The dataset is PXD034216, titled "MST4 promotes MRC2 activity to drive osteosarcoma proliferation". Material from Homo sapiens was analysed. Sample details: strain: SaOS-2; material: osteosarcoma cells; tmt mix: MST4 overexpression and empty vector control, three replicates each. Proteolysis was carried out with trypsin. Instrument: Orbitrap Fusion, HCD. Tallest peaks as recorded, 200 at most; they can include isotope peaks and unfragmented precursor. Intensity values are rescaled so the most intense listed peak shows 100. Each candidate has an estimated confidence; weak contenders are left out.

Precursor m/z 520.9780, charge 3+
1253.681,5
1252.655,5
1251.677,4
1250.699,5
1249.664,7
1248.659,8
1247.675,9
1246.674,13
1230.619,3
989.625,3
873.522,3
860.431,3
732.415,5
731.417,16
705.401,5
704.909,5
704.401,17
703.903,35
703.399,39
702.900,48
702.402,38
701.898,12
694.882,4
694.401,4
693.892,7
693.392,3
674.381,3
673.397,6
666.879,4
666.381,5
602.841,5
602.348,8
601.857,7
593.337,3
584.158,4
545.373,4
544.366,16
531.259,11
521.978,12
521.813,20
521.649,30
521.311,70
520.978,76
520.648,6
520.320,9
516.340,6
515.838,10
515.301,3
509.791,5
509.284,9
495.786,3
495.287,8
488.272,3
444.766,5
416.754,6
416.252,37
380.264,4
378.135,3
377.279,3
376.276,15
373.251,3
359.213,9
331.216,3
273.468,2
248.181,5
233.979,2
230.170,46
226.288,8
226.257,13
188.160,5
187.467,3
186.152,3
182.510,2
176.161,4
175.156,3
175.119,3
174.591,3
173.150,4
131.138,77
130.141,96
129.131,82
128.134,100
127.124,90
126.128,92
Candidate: (+229.16)-EGDK(+229.16)EPAK(+229.16)
Confidence: 98%
Other contenders: n/a
PTMs: a TMT 6/10/11-plex tag on the N-terminus, a TMT 6/10/11-plex tag on K4 and a TMT 6/10/11-plex tag on K8
Precursor error: -0.4 ppm
Intensity explained: 63%
Bonds covered: 5 of 7
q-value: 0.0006
Protein's organism: Homo sapiens
Measured neutral mass: 1559.912 Da
Annotated peaks: 128.134 [tag reporter]; 130.141 [tag reporter]; 126.128 [tag reporter]; 127.124 [tag reporter]; 129.131 [tag reporter]; 131.138 [tag reporter]; 520.978 [precursor^3]; 521.311 [precursor^3 M+1]; 230.170 [cleaved tag]; 521.649 [precursor^3 M+2]; 544.366 [y3]; 376.276 [y1]; 531.259 [b3]; 515.838 [y5^2]; 509.284 [b5^2]; 359.213 [b1]; 601.857 [y7^2]; 673.397 [y4]; 516.340 [y5^2 M+1]; 444.766 [b4^2]; 545.373 [y3 M+1]; 331.216 [a1]; 515.301 [precursor-17^3]; 593.337 [b7^2]; 377.279 [y1 M+1]